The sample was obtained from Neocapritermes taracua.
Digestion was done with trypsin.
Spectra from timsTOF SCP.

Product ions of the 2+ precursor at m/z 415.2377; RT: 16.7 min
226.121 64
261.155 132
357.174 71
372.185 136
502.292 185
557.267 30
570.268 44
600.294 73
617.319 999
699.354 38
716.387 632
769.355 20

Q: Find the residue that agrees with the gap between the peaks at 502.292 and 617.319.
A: The observed gap, 115.027, agrees with the residue mass of aspartate (D), 115.027.

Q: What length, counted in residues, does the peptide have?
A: A total of 7 residues.

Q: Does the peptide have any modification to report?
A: Modifications to report: none.

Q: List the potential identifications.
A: IVDLQNK
Match probability: 0.99

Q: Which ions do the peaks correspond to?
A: [(261.155, "y2"), (502.292, "y4"), (617.319, "y5"), (716.387, "y6"), (372.185, "y3-17"), (600.294, "y5-17"), (699.354, "y6-17")]